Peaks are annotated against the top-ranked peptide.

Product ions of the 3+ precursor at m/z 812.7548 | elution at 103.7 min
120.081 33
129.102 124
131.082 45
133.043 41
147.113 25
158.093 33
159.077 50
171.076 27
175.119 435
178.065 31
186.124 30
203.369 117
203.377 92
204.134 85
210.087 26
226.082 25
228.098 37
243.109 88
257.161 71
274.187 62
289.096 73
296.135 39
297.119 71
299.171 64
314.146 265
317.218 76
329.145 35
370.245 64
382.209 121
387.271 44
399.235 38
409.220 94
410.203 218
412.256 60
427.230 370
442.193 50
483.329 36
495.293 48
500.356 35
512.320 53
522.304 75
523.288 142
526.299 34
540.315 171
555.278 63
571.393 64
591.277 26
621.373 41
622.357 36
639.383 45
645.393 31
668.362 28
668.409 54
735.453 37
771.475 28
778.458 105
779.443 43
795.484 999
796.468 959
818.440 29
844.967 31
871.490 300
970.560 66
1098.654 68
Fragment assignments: 147.113 is y_1 +K, 204.134 is y_2 +G, 317.218 is y_3 +L, 645.393 is y_6 +TNI, 871.490 is y_8 +PE, 970.560 is y_9 +V, 1098.654 is y_10 +K, 844.967 is y_15++, 159.077 is b_2 +AS, 129.102 is y_1-H2O, 186.124 is y_2-H2O, 228.098 is b_3-H2O, 329.145 is b_4-H2O, 131.082 is a_2, 120.081 is immonium F, 133.043 is immonium C(cam)
Proposed peptide: ASSTC[+57.0215]QLTFENVKVPETNILGK
Reliability: 90%
Lower-ranked matches: nothing close
Elemental formula: C105H174N28O36S; Mass error: +2.4 ppm; Share of listed intensity explained: 16%; From protein: Short/branched chain specific acyl-CoA dehydrogenase, mitochondrial (Acadsb, Q9DBL1); Order not shown by the fragments: A1-S2, S3-L7, T8-V12, P15-E16, T17-I19

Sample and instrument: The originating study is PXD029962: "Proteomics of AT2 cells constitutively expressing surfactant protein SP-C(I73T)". The sample is from Mus musculus. Recorded for this sample: strain: C57BL/6J; material: isolated lung alveolar type 2 cells; genotype: Sftpc I73T knock-in (I73T/CreERT). Proteolysis: trypsin. The mass spectrometer used was Q Exactive HF, with HCD as the fragmentation method.